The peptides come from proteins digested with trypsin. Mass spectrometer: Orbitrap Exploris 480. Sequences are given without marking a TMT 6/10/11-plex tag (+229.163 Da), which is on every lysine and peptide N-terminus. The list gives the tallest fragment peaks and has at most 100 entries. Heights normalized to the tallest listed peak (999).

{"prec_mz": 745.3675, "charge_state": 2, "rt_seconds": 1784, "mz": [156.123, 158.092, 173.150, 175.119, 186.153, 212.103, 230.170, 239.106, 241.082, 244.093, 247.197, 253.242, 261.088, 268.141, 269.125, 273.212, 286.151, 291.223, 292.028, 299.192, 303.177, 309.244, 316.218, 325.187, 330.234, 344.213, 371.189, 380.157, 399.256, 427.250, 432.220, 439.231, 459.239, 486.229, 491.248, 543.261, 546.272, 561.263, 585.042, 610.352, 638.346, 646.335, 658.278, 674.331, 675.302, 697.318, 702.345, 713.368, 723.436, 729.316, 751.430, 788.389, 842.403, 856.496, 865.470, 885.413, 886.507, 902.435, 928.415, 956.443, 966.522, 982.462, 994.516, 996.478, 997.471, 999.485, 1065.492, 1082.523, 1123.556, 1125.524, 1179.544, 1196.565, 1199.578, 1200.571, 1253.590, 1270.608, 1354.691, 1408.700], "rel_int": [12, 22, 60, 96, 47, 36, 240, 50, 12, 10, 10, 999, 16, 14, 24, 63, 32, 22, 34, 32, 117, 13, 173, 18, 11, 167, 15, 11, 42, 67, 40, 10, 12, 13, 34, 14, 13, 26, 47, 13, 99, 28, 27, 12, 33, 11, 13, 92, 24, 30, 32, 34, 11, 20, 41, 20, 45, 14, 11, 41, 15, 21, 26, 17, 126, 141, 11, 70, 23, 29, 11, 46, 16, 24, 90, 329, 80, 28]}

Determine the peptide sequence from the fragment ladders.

The neutral mass calculated from the precursor m/z 745.3675 and charge 2+ is 1488.720 Da.

The y-ion series, read from the C-terminus, with a start of 19.018 (water plus a proton):
y1 175.119: +156.101 = R
y2 303.177: +128.058 = Q
y3 432.220: +129.043 = E
y4 561.263: +129.043 = E
y5 675.302: +114.039 = N
y6 788.389: +113.087 = L/I
y7 902.435: +114.046 = N
y8 999.485: +97.050 = P
Between the last y ion and the whole peptide (MH+): 490.24 = perhaps M(+15.99) + N, after taking off the terminal +229.16 (order unknown)

b series, N-terminal end first, starting from the mass of a proton (1.007):
b1 344.213: +343.206 = N with the terminal +229.16
b2 491.248: +147.035 = M(+15.99)
b4 702.345: +211.097 = perhaps N + P (order unknown)

Match = NM[+15.9949]PNLNEEQR, mass (calc.) = 1488.719 Da. Telling L from I takes more than these masses.

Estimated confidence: 0.99
Identified fragments: 175.12 -> y1; 303.18 -> y2; 432.22 -> y3; 561.26 -> y4; 675.30 -> y5; 788.39 -> y6; 902.44 -> y7; 999.49 -> y8; 344.21 -> b1; 491.25 -> b2; 702.35 -> b4; 158.09 -> y1-NH3; 286.15 -> y2-NH3; 658.28 -> y5-NH3; 885.41 -> y7-NH3; 982.46 -> y8-NH3; 1082.52 -> y9-CH4SO; 427.25 -> b2-CH4SO; 638.35 -> b4-CH4SO; 751.43 -> b5-CH4SO; 865.47 -> b6-CH4SO; 994.52 -> b7-CH4SO; 1123.56 -> b8-CH4SO; 316.22 -> a1; 713.37 -> parent-CH4SO 2+; 325.19 -> internal PNL; 439.23 -> internal PNLN; 697.32 -> internal PNLNEE; 230.17 -> intact tag